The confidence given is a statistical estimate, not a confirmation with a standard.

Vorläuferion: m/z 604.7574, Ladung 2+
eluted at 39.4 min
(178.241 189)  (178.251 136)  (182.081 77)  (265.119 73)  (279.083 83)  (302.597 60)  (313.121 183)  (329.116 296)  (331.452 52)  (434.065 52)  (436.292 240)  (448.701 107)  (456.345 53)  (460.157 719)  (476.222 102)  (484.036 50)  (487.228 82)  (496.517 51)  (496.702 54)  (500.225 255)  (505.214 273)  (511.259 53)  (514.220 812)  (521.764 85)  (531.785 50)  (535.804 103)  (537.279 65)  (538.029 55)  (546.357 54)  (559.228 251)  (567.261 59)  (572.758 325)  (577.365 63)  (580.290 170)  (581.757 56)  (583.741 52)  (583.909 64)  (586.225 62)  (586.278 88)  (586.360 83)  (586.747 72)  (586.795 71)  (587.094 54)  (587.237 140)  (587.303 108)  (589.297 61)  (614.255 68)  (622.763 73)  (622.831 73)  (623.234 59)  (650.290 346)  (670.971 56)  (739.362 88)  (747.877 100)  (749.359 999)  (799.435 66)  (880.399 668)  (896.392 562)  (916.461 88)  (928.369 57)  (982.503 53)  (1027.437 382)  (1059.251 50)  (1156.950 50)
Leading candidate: TRNDYVM[Oxidation]MY, 75%; alternatively TRNDYVMM[Oxidation]Y, 20%
Protein's organism: Homo sapiens
Ions assigned, assuming the first:
(178.241 189)(?)  (178.251 136)(?)  (182.081 77)(y1)  (265.119 73)(?)  (279.083 83)(internal-M[Oxidation]M)  (302.597 60)(?)  (313.121 183)(y2)  (329.116 296)(?)  (331.452 52)(?)  (434.065 52)(?)  (436.292 240)(?)  (448.701 107)(b7++)  (456.345 53)(?)  (460.157 719)(y3)  (476.222 102)(?)  (484.036 50)(?)  (487.228 82)(b4)  (496.517 51)(?)  (496.702 54)(?)  (500.225 255)(?)  (505.214 273)(b8-H2O++)  (511.259 53)(?)  (514.220 812)(b8++)  (521.764 85)(?)  (531.785 50)(?)  (535.804 103)(?)  (537.279 65)(?)  (538.029 55)(?)  (546.357 54)(?)  (559.228 251)(y4)  (567.261 59)(?)  (572.758 325)(p-CH4SO++)  (577.365 63)(?)  (580.290 170)(?)  (581.757 56)(?)  (583.741 52)(?)  (583.909 64)(?)  (586.225 62)(?)  (586.278 88)(?)  (586.360 83)(?)  (586.747 72)(?)  (586.795 71)(?)  (587.094 54)(?)  (587.237 140)(?)  (587.303 108)(?)  (589.297 61)(?)  (614.255 68)(?)  (622.763 73)(?)  (622.831 73)(?)  (623.234 59)(?)  (650.290 346)(b5)  (670.971 56)(?)  (739.362 88)(?)  (747.877 100)(?)  (749.359 999)(b6)  (799.435 66)(?)  (880.399 668)(?)  (896.392 562)(b7)  (916.461 88)(?)  (928.369 57)(?)  (982.503 53)(?)  (1027.437 382)(b8)  (1059.251 50)(?)  (1156.950 50)(?)

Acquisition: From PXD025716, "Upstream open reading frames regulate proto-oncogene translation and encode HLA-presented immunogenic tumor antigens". Material from Homo sapiens was analysed. Sample conditions: material: CD34-enriched hematopoietic progenitor cells from mobilized blood; clinical group: benign (no hematological malignancy); extract: HLA class I peptides (W6/32 immunoaffinity); method: nano-LC-MS/MS, Orbitrap Fusion Lumos, CID, positive. No protease step here; the peptides were measured undigested. Dissociation method: CID.